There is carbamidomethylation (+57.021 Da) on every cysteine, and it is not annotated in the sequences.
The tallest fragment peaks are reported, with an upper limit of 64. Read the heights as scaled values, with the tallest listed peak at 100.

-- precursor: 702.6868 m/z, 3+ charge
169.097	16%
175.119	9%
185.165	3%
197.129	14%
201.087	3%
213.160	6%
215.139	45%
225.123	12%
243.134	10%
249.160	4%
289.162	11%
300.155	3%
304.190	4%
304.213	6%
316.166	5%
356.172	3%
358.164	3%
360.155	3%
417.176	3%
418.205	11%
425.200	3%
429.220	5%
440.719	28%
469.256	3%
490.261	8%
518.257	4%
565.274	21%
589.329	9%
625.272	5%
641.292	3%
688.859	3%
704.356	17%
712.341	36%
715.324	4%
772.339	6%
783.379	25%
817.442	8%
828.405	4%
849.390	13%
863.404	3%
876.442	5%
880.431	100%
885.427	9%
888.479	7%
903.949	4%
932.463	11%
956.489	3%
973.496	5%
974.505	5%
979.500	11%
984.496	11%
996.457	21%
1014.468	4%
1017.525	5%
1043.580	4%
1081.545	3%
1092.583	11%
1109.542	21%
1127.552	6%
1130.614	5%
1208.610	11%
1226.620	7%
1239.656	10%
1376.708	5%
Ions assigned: 175.12 is y1, 289.16 is y3, 418.21 is y4, 565.27 is y5, 712.34 is y6, 783.38 is y7, 880.43 is y8, 440.72 is y8^2+, 979.50 is y9, 1092.58 is y10, 1239.66 is y11, 1376.71 is y12, 688.86 is y12^2+, 903.95 is y16^2+, 932.46 is y17^2+, 243.13 is b2, 300.16 is b3, 1014.47 is b9, 1127.55 is b10, 1226.62 is b11, 863.40 is y8-NH3, 225.12 is b2-H2O, 641.29 is b6-H2O, 849.39 is b8-H2O, 425.20 is b8-H2O^2+, 996.46 is b9-H2O, 1109.54 is b10-H2O, 1208.61 is b11-H2O, 215.14 is a2, 169.10 is int. PA, 197.13 is int. VP, 316.17 is int. PAF, 356.17 is int. AHF, 360.16 is int. PFD, 417.18 is int. GPFD, 469.26 is int. AHFL, 715.32 is int. PFDAHF
Match: ELGPFDAHFLVPAFFEGGR (prob. 99%)
Formula: C101H140N24O26
Bond coverage: 13 of 18
Protein: Slr1342 protein (slr1342, P74079)
Location: 106-124
Observed mass: 2105.039 Da
Residues whose order the peaks leave open: E1-L2, P4-A7
Probable second peptide in the scan: VLLQEFDQLEALDVSLDR, charge 3, m/z 701.70; its peaks: 213.16 is b2, 490.26 is y4, 589.33 is y5, 704.36 is y6, 817.44 is y7, 888.48 is y8, 973.50 is b8, 1017.53 is y9

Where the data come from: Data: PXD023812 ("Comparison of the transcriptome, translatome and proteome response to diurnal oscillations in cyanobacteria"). The sample derives from Synechocystis sp. PCC 6803 substr. GT-I. Sample conditions: strain: PCC 6803 substrain GT-I; material: cells; medium: BG-11; setting: turbidostat photobioreactor, artificial day-night light regime, 7% CO2. The enzyme used for digestion was trypsin. Instrument and fragmentation method: Q Exactive HF, HCD.